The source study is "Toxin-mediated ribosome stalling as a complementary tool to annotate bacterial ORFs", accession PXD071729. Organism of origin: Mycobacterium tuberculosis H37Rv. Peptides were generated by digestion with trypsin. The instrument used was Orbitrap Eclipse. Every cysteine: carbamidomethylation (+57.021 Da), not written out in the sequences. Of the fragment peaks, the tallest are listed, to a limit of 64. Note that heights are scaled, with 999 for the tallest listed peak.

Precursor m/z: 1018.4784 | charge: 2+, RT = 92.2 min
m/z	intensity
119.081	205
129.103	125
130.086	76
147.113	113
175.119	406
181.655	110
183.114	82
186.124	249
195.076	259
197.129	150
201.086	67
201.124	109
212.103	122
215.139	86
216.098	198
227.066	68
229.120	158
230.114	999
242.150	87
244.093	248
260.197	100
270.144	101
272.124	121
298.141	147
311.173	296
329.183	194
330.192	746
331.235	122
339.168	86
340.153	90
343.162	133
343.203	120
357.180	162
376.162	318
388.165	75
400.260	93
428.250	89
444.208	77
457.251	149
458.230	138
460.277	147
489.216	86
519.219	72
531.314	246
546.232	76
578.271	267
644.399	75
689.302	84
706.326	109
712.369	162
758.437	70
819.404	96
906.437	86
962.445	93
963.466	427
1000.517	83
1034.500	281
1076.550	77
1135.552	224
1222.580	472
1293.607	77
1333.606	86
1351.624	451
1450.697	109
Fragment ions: 129.103: y1-H2O; 130.086: y1-NH3; 147.113: y1; 197.129: b2-H2O; 215.139: b2; 260.197: y2; 311.173: b3-H2O; 329.183: b3; 331.235: y3; 428.250: b4; 460.277: y4; 531.314: y5; 644.399: y6; 758.437: y7; 1076.550: y10
Sequence: ITNVEGEGCGTCNIAEALK - near certain, 99%
Modified residues: only the fixed ones; Theoretical neutral mass: 2034.9350 Da; Intensity explained: 17%; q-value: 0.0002; Taxon: Mycobacterium tuberculosis; Neutral mass: 2034.942 Da; Residues the ladder does not order: I1-T2, E5-C9, G10-C12